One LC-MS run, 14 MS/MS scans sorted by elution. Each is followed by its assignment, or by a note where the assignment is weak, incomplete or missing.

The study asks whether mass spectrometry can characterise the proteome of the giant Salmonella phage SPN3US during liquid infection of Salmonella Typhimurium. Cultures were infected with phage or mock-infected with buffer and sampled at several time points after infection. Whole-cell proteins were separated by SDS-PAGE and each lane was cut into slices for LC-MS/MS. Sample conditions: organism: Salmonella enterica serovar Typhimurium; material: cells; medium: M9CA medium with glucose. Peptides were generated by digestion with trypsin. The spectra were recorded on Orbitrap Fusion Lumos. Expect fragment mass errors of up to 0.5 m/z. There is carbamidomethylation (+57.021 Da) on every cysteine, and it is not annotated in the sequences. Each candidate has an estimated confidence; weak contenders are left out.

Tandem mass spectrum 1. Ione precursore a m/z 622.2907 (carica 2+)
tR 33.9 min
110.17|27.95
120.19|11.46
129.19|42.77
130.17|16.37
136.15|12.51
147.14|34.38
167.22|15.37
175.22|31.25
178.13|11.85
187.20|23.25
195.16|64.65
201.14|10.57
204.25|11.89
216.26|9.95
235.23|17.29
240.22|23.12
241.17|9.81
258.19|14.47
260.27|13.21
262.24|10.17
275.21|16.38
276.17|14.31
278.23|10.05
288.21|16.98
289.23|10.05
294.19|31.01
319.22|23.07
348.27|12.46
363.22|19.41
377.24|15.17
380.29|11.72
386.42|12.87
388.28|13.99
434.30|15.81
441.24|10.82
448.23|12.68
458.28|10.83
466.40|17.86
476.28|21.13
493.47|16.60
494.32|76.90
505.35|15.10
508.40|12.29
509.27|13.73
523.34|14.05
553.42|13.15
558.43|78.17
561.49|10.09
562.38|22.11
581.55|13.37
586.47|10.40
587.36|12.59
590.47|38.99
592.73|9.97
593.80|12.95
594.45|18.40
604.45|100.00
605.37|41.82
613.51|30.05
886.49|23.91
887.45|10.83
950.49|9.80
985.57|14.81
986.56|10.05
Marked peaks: 110.17 = immonium H | 129.19 = y1-H2O | 147.14 = y1 | 167.22 = a2 | 195.16 = b2 | 262.24 = y2 | 294.19 = b3 | 319.22 = y3 | 434.30 = y4 | 441.24 = b4 | 505.35 = y5 | 593.80 = y11++ | 613.51 = prec-H2O++ | 950.49 = y9
Best candidate: GHVM(+15.99)NALADGDK - firm, 99%
PTMs: oxidation on M4; Theoretical neutral mass: 1242.5663 Da

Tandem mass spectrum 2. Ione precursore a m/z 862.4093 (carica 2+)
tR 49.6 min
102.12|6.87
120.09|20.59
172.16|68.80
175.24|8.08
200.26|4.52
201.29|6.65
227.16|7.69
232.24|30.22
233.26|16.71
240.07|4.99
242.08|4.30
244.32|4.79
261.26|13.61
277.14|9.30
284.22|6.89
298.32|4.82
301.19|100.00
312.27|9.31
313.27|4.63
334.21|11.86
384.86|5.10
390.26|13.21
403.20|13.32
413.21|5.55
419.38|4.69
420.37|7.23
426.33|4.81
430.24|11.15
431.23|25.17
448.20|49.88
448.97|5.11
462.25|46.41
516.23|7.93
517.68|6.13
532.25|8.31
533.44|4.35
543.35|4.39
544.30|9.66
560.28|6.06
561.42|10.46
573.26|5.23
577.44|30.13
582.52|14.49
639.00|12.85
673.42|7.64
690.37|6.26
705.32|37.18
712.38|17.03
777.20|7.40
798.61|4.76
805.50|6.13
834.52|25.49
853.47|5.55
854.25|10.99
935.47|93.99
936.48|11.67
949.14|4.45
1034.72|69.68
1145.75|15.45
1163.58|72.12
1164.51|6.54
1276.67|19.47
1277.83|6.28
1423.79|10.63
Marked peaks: 120.09 = immonium F | 172.16 = b2 | 175.24 = y1 | 232.24 = y2 | 284.22 = b3-NH3 | 301.19 = b3 | 420.37 = a4 | 430.24 = b4-H2O | 431.23 = b4-NH3 | 448.20 = b4 | 462.25 = y4 | 543.35 = b5-H2O | 544.30 = b5-NH3 | 560.28 = y5-NH3 | 561.42 = b5 | 577.44 = y5 | 582.52 = y10++ | 639.00 = y11++ | 673.42 = b6-NH3 | 690.37 = b6 | 705.32 = y6 | 712.38 = y12++ | 805.50 = y14++ | 834.52 = y7 | 853.47 = prec-H2O++ | 854.25 = prec-NH3++ | 935.47 = y8 | 936.48 = y8 M+1 | 1034.72 = y9 | 1163.58 = y10 | 1164.51 = y10 M+1 | 1276.67 = y11 | 1277.83 = y11 M+1 | 1423.79 = y12
Best candidate: NGEFIEVTEKDTEGR - firm, 99%
PTMs: none; Theoretical neutral mass: 1722.8061 Da

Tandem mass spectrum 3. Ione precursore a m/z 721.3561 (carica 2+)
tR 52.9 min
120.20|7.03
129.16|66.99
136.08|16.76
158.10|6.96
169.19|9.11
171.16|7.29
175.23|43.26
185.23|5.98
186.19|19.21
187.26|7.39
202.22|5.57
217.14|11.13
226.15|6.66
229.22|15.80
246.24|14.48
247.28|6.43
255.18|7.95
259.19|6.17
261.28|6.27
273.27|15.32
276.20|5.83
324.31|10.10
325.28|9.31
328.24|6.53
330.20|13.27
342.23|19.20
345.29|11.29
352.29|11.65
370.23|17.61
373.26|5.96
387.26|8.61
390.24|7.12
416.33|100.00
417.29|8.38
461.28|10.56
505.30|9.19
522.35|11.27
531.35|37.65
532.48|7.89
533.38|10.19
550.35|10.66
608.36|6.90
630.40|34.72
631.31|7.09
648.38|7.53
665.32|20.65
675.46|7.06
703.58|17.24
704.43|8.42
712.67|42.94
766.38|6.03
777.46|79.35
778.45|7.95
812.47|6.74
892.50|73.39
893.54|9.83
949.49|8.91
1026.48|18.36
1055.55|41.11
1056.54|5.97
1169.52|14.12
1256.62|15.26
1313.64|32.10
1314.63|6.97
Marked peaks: 120.20 = immonium F | 136.08 = immonium Y | 169.19 = b2-NH3 | 175.23 = y1 | 186.19 = b2 | 229.22 = y2-NH3 | 246.24 = y2 | 255.18 = b3-H2O | 273.27 = b3 | 328.24 = y3-NH3 | 345.29 = y3 | 370.23 = b4-NH3 | 387.26 = b4 | 416.33 = y4 | 417.29 = y4 M+1 | 522.35 = a5 | 531.35 = y5 | 532.48 = y5 M+1 | 533.38 = b5-NH3 | 550.35 = b5 | 630.40 = y6 | 631.31 = y6 M+1 | 665.32 = b6 | 712.67 = prec-H2O++ | 777.46 = y7 | 778.45 = y7 M+1 | 812.47 = b7 | 892.50 = y8 | 893.54 = y8 M+1 | 1026.48 = b9 | 1055.55 = y9 | 1056.54 = y9 M+1 | 1169.52 = y10 | 1256.62 = y11 | 1313.64 = y12 | 1314.63 = y12 M+1
Best candidate: KGSNYDFVDAVAR - firm, 99%
PTMs: none; Theoretical neutral mass: 1440.6997 Da

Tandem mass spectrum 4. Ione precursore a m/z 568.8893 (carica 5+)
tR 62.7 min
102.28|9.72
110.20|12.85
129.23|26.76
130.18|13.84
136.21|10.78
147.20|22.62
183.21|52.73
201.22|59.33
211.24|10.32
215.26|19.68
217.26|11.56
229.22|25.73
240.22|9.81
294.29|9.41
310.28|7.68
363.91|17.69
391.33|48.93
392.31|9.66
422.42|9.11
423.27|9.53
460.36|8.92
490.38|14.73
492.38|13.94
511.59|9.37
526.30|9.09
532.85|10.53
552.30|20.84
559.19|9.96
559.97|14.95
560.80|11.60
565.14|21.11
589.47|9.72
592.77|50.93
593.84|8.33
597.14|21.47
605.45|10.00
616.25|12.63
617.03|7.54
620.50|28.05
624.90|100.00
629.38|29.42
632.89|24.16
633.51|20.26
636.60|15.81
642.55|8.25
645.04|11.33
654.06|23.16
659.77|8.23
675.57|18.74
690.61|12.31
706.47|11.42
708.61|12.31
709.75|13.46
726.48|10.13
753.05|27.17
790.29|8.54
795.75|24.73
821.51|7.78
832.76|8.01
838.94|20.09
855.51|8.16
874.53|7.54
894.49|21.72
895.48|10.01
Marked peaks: 110.20 = immonium H | 136.21 = immonium Y | 147.20 = y1 | 201.22 = a2 | 211.24 = b2-H2O | 229.22 = b2 | 294.29 = y2 | 310.28 = b3-H2O | 363.91 = y6++ | 391.33 = y3 | 392.31 = y3 M+1 | 490.38 = y4 | 589.47 = y5 | 690.61 = y12++ | 726.48 = y6 | 855.51 = y7
Best candidate: EVVEQEYRDQGKDPAQLEHVVPFK - firm, 99%
PTMs: none; Theoretical neutral mass: 2839.4141 Da

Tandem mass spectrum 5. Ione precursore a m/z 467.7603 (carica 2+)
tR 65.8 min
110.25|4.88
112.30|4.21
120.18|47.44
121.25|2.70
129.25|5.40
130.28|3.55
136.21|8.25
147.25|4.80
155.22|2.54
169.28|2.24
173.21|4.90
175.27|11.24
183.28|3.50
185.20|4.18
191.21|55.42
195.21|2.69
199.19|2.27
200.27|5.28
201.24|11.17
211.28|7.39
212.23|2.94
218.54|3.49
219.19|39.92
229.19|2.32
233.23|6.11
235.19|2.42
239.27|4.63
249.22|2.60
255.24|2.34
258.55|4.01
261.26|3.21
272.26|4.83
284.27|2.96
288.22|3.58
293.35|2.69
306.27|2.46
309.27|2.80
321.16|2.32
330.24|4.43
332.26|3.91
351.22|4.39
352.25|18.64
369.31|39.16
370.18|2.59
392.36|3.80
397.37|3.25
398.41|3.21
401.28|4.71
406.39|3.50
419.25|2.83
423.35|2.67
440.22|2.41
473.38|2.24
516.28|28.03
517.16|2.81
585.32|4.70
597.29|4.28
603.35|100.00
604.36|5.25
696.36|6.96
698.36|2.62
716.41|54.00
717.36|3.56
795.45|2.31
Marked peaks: 120.18 = immonium F | 175.27 = y1 | 191.21 = a2 | 201.24 = b2-H2O | 219.19 = b2 | 255.24 = y2-NH3 | 272.26 = y2 | 332.26 = b3 | 352.25 = y3-NH3 | 369.31 = y3 | 370.18 = y3 M+1 | 401.28 = b4-H2O | 419.25 = b4 | 516.28 = y4 | 517.16 = y4 M+1 | 603.35 = y5 | 604.36 = y5 M+1 | 716.41 = y6 | 717.36 = y6 M+1
Best candidate: AFISFPPR - firm, 99%
PTMs: none; Theoretical neutral mass: 933.5072 Da

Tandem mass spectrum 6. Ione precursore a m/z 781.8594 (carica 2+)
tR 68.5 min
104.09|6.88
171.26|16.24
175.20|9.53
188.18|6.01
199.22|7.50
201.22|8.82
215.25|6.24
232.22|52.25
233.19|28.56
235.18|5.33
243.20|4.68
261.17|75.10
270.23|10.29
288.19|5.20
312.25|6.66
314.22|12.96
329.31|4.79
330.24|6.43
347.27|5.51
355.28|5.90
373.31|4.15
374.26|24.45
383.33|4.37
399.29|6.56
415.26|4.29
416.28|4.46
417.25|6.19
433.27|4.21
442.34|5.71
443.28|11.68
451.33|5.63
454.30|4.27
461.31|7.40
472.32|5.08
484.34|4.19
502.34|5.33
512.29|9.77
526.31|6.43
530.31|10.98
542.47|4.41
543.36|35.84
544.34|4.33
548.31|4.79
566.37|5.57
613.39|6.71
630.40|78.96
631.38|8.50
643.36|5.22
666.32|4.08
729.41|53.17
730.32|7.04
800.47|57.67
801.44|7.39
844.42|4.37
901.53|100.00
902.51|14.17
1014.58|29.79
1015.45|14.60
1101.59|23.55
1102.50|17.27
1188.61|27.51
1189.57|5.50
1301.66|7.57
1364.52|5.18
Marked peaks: 171.26 = a2 | 175.20 = y1 | 199.22 = b2 | 270.23 = y2-H2O | 288.19 = y2 | 314.22 = b3 | 443.28 = b4-H2O | 451.33 = y3 | 461.31 = b4 | 530.31 = b5-H2O | 566.37 = y4 | 844.42 = y6 | 1364.52 = y11
Best candidate: VVDFSGNYDDYLR - good, 90%
PTMs: none; Theoretical neutral mass: 1561.7049 Da

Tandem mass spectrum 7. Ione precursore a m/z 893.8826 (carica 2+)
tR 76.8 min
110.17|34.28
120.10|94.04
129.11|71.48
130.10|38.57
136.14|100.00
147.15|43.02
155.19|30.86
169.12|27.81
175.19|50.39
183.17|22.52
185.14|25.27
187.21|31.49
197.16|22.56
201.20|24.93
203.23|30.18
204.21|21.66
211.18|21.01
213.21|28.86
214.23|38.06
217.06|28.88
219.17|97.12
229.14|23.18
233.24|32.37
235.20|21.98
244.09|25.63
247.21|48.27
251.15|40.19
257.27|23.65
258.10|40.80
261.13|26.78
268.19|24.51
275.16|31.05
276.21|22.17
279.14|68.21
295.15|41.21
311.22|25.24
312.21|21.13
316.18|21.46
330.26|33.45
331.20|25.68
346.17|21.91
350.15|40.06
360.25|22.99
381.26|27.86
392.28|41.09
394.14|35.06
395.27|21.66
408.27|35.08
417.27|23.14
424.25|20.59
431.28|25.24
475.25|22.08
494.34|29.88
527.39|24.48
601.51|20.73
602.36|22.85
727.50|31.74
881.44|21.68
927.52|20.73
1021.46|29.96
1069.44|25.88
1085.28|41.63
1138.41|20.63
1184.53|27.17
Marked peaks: 136.14 = immonium Y | 175.19 = y1 | 251.15 = a2 | 261.13 = b2-H2O | 279.14 = b2 | 392.28 = b3 | 881.44 = y8 | 1085.28 = y10
Best candidate: FMLFYGM(+15.99)SSESAMNR - fair, 75%; alternatively FM(+15.99)LFYGMSSESAMNR - speculative, 10%

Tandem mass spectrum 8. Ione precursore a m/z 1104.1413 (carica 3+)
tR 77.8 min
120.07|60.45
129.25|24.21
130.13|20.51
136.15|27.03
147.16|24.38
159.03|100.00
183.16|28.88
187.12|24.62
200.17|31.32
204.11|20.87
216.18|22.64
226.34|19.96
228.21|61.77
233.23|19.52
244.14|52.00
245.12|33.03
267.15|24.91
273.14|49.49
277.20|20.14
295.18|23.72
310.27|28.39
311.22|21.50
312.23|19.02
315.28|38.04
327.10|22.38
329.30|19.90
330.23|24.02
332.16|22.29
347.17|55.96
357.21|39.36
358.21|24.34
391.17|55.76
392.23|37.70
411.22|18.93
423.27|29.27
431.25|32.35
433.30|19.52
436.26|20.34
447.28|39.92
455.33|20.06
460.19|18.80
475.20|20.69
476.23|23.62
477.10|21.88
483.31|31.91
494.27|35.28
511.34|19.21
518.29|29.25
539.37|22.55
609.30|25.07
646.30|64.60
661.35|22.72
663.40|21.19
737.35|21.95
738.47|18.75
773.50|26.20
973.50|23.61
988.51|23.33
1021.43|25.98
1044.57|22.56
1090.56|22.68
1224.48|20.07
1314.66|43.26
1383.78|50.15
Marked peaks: 120.07 = immonium F | 129.25 = b2 or y1-H2O | 136.15 = immonium Y | 147.16 = y1 | 159.03 = immonium W | 310.27 = y2 | 315.28 = b3 | 447.28 = y3 | 475.20 = b4 | 511.34 = y9++ | 518.29 = y4 | 661.35 = b6 | 1021.43 = y9 | 1044.57 = b18++
Best candidate: AGWCADYNEPTSFLNTM(+15.99)LSDSSNNTAHYK - good, 85%
PTMs: oxidation on M17; Theoretical neutral mass: 3309.3979 Da

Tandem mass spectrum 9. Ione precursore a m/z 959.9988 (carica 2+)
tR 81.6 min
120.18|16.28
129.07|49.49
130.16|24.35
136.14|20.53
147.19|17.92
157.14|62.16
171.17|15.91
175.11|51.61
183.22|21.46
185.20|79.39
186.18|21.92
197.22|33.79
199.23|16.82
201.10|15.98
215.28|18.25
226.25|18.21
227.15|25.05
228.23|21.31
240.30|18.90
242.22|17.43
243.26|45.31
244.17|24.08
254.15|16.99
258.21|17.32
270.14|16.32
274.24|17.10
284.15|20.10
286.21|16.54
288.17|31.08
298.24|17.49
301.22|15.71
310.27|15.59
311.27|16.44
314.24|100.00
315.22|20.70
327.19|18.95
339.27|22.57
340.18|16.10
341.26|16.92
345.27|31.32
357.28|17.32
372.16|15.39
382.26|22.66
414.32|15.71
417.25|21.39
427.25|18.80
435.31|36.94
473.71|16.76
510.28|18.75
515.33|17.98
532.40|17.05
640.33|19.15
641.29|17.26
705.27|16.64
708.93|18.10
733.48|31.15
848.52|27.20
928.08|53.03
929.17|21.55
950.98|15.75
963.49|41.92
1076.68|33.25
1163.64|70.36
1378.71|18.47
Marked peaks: 120.18 = immonium F | 157.14 = a2 | 175.11 = y1 | 185.20 = b2 | 270.14 = y2-H2O | 286.21 = a3 | 288.17 = y2 | 314.24 = b3 | 417.25 = y3-H2O | 427.25 = b4 | 435.31 = y3 | 733.48 = y6 | 848.52 = y7 | 950.98 = prec-H2O++ | 963.49 = y8 | 1076.68 = y9 | 1163.64 = y10 | 1378.71 = y12
Best candidate: ALEINSQSLDDNALFIR - firm, 99%
PTMs: none; Theoretical neutral mass: 1917.9796 Da

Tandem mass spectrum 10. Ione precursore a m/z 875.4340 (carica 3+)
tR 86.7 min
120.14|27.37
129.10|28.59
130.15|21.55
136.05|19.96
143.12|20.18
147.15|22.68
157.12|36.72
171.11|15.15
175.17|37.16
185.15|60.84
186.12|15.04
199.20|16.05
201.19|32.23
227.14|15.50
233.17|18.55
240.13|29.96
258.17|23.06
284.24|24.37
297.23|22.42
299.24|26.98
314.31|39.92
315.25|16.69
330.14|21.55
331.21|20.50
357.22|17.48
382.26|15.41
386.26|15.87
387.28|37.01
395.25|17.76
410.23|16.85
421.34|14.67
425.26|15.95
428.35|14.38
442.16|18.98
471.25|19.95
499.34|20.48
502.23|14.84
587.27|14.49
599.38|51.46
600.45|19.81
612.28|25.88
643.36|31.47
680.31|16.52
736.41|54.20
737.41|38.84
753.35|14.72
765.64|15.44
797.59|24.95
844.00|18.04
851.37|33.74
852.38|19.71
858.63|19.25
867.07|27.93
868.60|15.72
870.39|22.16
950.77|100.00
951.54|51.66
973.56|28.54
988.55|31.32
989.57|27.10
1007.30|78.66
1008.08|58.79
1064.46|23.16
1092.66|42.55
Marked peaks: 120.14 = immonium F | 157.12 = a2 or y1-H2O | 175.17 = y1 | 185.15 = b2 | 314.31 = b3 | 387.28 = y3 | 425.26 = b4-NH3 | 442.16 = b4 | 471.25 = a5 | 499.34 = b5 | 502.23 = y4 | 599.38 = y5 | 600.45 = y5 M+1 | 612.28 = b6 | 736.41 = y6 | 753.35 = y13++ or b14-H2O++ | 851.37 = y7 | 852.38 = y7 M+1 | 950.77 = y16++ | 988.55 = y8 | 1007.30 = y17++
Best candidate: LAEQGIIFCSFGEAIHDHPDLVR - firm, 99%
PTMs: only the fixed ones; Theoretical neutral mass: 2623.2853 Da

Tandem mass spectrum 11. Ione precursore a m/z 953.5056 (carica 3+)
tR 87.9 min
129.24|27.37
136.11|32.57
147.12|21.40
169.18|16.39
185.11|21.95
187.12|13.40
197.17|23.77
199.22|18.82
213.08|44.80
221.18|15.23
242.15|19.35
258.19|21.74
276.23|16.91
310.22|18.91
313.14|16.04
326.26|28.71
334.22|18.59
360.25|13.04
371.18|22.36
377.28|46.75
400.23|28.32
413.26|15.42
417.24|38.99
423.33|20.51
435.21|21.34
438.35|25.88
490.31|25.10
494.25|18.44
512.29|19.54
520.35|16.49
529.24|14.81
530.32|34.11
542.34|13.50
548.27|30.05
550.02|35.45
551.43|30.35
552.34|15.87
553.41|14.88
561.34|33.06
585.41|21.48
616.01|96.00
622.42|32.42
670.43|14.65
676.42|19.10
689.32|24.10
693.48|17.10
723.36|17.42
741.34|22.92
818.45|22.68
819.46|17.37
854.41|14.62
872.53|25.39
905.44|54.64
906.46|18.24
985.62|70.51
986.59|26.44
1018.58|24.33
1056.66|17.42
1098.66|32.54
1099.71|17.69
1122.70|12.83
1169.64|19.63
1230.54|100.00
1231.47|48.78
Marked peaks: 136.11 = immonium Y | 147.12 = y1 | 221.18 = b2 | 258.19 = y2-H2O | 276.23 = y2 | 334.22 = b3 | 377.28 = y3 | 417.24 = b4-H2O | 435.21 = b4 | 490.31 = y4 | 520.35 = a5 | 530.32 = b5-H2O | 548.27 = b5 | 550.02 = b10++ | 561.34 = y5 | 585.41 = b11++ | 616.01 = y11++ | 676.42 = b6 | 689.32 = y6 | 818.45 = y7 | 872.53 = b8 | 905.44 = y8 | 906.46 = y8 M+1 | 985.62 = b9 | 986.59 = b9 M+1 | 1018.58 = y9 | 1098.66 = b10 | 1099.71 = b10 M+1 | 1169.64 = b11 | 1230.54 = y11 | 1231.47 = y11 M+1
Best candidate: YGLTIKPVILAADGSEPDLSEQALTEK - firm, 99%
PTMs: none; Theoretical neutral mass: 2857.4961 Da

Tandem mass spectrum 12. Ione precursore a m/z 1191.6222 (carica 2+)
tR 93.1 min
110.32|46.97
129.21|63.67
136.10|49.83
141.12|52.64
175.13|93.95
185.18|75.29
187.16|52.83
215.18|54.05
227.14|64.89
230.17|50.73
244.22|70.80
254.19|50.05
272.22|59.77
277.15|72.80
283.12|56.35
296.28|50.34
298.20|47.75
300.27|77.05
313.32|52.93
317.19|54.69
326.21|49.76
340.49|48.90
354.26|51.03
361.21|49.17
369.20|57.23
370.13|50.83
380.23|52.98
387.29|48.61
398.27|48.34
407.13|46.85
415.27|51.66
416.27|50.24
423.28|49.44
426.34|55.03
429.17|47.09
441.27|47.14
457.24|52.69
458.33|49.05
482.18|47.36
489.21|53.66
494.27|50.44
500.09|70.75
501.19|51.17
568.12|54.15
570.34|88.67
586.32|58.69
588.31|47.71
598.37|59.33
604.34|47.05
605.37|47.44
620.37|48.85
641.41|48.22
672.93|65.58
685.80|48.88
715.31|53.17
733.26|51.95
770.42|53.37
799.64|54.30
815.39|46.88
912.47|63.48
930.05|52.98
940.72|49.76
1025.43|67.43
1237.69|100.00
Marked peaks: 175.13 = y1 | 244.22 = a3 | 272.22 = b3 | 588.31 = b6 | 799.64 = y7 | 912.47 = y8 | 1237.69 = y11
Best candidate: EAACVGVTAGASAPDILVQNVIAR - good, 90%
PTMs: only the fixed ones; Theoretical neutral mass: 2381.2373 Da

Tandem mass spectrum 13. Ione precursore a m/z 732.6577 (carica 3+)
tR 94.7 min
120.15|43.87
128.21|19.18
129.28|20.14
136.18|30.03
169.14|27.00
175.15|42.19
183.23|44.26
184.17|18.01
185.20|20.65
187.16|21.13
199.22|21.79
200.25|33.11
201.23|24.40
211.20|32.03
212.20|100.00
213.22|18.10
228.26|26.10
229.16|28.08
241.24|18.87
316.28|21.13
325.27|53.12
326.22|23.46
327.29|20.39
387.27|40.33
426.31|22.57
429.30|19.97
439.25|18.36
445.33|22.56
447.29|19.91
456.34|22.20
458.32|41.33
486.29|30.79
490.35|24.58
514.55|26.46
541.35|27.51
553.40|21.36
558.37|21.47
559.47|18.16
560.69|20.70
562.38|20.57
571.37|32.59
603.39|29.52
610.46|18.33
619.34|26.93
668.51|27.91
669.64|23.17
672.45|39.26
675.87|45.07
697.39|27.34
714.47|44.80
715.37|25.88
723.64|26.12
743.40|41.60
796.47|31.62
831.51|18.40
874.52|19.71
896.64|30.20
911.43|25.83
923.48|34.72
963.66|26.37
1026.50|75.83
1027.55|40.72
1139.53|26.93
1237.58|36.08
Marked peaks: 175.15 = y1 | 229.16 = b2-H2O | 387.27 = y3 | 447.29 = b4-H2O or b8++ | 458.32 = y4 | 571.37 = y5 | 672.45 = y6 | 743.40 = y7 | 874.52 = y8 | 896.64 = b17-H2O++
Best candidate: MDMSLAEDAQETMATLAPDR - good, 90%
PTMs: none; Theoretical neutral mass: 2194.9545 Da

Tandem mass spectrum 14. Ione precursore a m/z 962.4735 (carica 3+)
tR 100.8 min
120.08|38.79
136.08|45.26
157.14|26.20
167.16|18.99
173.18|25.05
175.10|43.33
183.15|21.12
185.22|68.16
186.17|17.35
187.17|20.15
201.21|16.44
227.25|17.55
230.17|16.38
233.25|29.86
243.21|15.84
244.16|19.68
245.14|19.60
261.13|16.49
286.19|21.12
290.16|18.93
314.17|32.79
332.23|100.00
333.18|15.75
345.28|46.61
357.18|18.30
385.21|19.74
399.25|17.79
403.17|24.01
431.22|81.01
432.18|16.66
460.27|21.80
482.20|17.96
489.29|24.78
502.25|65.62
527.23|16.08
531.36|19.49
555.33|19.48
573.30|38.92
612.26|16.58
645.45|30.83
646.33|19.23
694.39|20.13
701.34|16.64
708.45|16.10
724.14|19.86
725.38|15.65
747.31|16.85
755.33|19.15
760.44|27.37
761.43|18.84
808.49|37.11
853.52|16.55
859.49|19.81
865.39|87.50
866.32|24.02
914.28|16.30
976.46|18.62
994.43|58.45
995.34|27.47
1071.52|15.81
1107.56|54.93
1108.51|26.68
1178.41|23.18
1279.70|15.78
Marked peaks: 120.08 = immonium F | 136.08 = immonium Y | 157.14 = y1-H2O | 173.18 = b2 or y3++ | 175.10 = y1 | 345.28 = y3 | 460.27 = y4 | 531.36 = y5 | 694.39 = y6 | 808.49 = y7 | 865.39 = y8 | 866.32 = y8 M+1 | 914.28 = y17++ | 976.46 = y9-H2O | 994.43 = y9 | 995.34 = y9 M+1 | 1107.56 = y10 | 1108.51 = y10 M+1 | 1178.41 = b23++ or y11 | 1279.70 = y12
Best candidate: ATFVAAQQGNASEALFTAIEGNYADAVR - good, 90%
PTMs: none; Theoretical neutral mass: 2884.3992 Da